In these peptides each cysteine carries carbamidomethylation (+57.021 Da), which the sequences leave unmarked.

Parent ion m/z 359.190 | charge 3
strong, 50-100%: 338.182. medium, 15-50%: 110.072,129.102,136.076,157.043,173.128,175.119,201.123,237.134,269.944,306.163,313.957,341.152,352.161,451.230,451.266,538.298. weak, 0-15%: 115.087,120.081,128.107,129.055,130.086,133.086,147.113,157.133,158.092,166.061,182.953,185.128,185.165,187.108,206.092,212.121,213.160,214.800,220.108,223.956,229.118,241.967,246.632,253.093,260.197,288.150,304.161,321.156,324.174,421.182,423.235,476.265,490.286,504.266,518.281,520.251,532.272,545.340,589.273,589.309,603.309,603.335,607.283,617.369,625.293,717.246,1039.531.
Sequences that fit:
1. VHDVSSIYR: 0.99
Elemental formula: C47H74N14O15
Intensity explained: 54%
Backbone bonds with an ion: 7 of 8
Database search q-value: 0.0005
Source protein: CTP synthase 1 (CTPS1, P17812)
Position in protein: 244-252
Protein's organism: Homo sapiens
Peptide ends: one end was not made by the enzyme
Order taken from the database: V1-H2
Assigned peaks:
ion	m/z
immonium H	110.072
immonium Y	136.076
y(1)-NH3	158.092
int(SI-CO)	173.128
y(1)	175.119
int(VS)	187.108
int(SI)	201.123
b(2)	237.134
int(HD)	253.093
y(5)-H2O^2+	304.161
y(2)-NH3	321.156
y(2)	338.182
b(3)	352.161
a(4)	423.235
b(4)	451.230
y(3)	451.266
b(5)-H2O	520.251
y(4)	538.298
b(6)-H2O	607.283
b(6)	625.293

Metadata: The sample comes from Homo sapiens. Recorded for this sample: strain: U2OS; material: cell lysate pull-down (bound fraction); extract: nanotrap immunoprecipitation. The digest was prepared with trypsin. Analysis was carried out on Q Exactive HF. Where isotope peaks gave a fragment's charge, it was converted to its singly charged m/z.